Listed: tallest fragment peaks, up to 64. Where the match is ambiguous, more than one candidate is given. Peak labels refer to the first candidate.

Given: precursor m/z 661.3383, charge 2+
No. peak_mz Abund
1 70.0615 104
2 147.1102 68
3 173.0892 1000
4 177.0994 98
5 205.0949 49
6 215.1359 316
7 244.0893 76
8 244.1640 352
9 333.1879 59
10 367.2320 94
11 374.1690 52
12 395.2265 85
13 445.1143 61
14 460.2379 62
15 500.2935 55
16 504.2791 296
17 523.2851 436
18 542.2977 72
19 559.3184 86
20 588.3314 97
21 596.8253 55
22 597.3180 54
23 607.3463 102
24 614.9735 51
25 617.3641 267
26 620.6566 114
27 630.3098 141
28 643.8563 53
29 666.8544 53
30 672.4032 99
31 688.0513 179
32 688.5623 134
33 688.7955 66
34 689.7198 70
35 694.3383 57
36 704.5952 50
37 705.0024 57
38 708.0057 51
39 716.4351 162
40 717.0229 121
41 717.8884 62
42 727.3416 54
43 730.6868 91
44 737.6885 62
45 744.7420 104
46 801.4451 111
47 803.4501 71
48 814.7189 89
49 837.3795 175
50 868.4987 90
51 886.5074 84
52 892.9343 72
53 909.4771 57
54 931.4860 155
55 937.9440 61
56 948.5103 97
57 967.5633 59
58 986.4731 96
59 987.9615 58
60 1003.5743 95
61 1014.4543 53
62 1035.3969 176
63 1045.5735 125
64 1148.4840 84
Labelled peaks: 374.1690 b3, 523.2851 y9++, 542.2977 y5-NH3, 559.3184 y5, 596.8253 y10++, 672.4032 y6, 801.4451 y7, 931.4860 y8-NH3, 948.5103 y8, 1045.5735 y9
Suggested sequence: EFPFEIEGVVR
Conf.: confident
Chemical formula: C62H92N14O18; Calculated monoisotopic mass: 1320.6714 Da; Mass error: -7.1 ppm; Neutral mass: 1320.662 Da; Order taken from the database: E7-R11

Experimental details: Organism(s): Cuniculiplasma divulgatum. Recorded for this sample: strain: S5 (JCM 30642T); material: cells; medium: modified DSMZ medium 88. The protease used was trypsin.